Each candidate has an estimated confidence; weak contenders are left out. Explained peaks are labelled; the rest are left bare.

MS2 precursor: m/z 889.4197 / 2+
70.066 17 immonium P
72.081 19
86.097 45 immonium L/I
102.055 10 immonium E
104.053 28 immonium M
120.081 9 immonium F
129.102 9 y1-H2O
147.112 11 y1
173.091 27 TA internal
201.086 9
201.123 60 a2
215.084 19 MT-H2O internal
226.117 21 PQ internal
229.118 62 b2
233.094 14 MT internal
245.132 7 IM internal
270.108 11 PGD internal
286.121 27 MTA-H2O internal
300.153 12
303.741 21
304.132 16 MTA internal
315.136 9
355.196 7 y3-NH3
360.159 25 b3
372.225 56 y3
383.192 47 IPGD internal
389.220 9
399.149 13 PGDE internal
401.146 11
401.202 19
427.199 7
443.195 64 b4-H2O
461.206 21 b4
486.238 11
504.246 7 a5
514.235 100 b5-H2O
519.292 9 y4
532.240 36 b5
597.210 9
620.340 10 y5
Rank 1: DIMTAIPGDEDTFPQK [firm, 99%]
PTMs: none
Elemental formula: C77H120N18O28S
Monoisotopic mass: 1776.8240 Da
Backbone bonds with an ion: 8 of 15
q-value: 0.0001
From protein: LytR-Cps2A-Psr (LCP) family (Peptidoglyca n teichoic acid transferase) (Cps2a) (FTRO_0041500, A0A3F3H9F5)
Taxon: Fructobacillus tropaeoli
Measured neutral mass: 1776.825 Da

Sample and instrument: In terms of species, the sample is from Fructobacillus tropaeoli. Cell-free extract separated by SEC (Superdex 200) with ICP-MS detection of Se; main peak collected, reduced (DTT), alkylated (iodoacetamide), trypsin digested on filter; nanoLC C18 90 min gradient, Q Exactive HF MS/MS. Sample details: strain: CRL 2034; material: cell-free extract; medium: MRSf; time: 24 h growth; extract: size-exclusion chromatography selenium peak fraction, trypsin digest. Proteolysis was carried out with trypsin. The mass spectrometer used was Q Exactive HF, with HCD as the fragmentation method.